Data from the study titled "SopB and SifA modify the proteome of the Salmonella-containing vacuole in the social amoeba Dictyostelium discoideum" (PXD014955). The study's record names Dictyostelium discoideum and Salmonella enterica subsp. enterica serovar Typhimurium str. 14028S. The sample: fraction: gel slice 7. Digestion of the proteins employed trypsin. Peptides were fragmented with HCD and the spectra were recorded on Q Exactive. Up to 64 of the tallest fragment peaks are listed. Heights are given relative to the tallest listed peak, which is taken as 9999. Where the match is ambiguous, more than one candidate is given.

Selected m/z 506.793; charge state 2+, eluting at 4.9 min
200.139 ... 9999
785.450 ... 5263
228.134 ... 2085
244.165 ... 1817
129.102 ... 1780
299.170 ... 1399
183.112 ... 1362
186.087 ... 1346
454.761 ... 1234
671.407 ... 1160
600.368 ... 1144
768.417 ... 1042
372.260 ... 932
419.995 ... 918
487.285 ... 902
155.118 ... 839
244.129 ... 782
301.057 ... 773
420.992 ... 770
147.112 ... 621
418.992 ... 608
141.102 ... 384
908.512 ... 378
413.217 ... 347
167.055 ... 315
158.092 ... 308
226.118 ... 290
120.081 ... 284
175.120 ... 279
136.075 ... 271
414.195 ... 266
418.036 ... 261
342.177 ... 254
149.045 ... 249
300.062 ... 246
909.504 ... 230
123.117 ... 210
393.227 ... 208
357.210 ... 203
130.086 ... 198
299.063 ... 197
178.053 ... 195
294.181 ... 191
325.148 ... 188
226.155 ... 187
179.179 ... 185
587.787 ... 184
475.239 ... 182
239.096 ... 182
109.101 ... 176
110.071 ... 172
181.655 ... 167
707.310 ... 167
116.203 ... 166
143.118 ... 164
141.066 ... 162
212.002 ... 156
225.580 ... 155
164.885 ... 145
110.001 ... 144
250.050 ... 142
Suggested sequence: NINAIDKPK
Conf.: very strong
Alternative assignments: none
Modifications: none
Molecular formula: C44H77N13O14
Monoisotopic mass: 1011.5713 Da
Bonds covered: 7 of 8
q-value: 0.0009
Source protein: TatD-related DNAse (DDB_G0269630, Q55DK1)
Protein positions: 291-299
Protein's organism: Dictyostelium discoideum
Neutral mass: 1011.571 Da
Residues the ladder does not order: N1-I2
Fragment matches: y1 (147.11) | y2 (244.17) | y3 (372.26) | y4 (487.29) | y5 (600.37) | y6 (671.41) | y7 (785.45) | y7++ (393.23) | b2 (228.13) | b3 (342.18) | b4 (413.22) | y1-H2O (129.10) | y1-NH3 (130.09) | y2-H2O (226.16) | y7-NH3 (768.42) | b3-NH3 (325.15) | a2 (200.14) | internal NA-CO (158.09) | internal NA (186.09) | internal DK (244.13) | internal INA (299.17) | internal IDK (357.21) | internal NAID (414.20)